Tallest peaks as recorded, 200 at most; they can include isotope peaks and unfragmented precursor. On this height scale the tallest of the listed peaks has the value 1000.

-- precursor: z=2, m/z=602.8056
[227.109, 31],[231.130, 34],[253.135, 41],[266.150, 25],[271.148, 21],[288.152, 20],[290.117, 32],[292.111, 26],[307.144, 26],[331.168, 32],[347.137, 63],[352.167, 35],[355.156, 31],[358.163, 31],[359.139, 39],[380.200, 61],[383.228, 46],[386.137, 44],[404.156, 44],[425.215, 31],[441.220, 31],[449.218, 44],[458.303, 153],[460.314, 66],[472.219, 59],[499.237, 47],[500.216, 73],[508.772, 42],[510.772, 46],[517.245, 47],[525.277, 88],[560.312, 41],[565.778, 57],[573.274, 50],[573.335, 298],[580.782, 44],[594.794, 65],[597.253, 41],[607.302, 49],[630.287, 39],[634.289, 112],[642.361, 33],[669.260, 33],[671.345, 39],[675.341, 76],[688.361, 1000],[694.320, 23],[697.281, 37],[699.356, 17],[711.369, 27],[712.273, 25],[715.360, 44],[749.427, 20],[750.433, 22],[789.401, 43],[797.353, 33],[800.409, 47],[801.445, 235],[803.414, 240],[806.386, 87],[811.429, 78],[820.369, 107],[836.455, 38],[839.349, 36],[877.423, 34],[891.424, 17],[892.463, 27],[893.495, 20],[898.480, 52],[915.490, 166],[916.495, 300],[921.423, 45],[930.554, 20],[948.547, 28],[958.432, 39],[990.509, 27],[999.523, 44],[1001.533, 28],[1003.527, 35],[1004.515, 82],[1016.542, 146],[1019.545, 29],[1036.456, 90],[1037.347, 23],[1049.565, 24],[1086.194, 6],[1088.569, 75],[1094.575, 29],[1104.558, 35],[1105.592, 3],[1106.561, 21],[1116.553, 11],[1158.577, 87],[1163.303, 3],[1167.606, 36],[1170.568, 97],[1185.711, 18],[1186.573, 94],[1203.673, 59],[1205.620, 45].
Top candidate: GMTNIN[Deamidated]DGLLR (prob. 99%)
Modified residues: deamidation on N6
Molecular formula: C49H85N15O18S
Precursor mass error: +4.0 ppm
Matched intensity: 37%
Cleavages seen: 6 of 10
Protein: Inter-alpha-trypsin inhibitor heavy chain H3 (ITIH3, Q06033)
Position in protein: 358-368
Taxon: Homo sapiens
Residues the ladder does not order: G1-M2, G8-R11
Labelled peaks: b3+ (290.117), MTN internal (347.137), b4+ (404.156), y4+ (458.303), b5-H2O+ (499.237), b5-NH3+ (500.216), y9++ (508.772), b5+ (517.245), y10-NH3++ (565.778), y5+ (573.335), y6+ (688.361), y7+ (801.445), y8+ (915.490), y9+ (1016.542)

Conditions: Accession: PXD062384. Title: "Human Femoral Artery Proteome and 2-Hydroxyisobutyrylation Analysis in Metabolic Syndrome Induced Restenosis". Sample species: Homo sapiens. Protein digestion was performed with trypsin. The mass spectrometer was timsTOF Pro. The peak lists were processed by MaxQuant, which moves fragments of known charge to their 1+ m/z.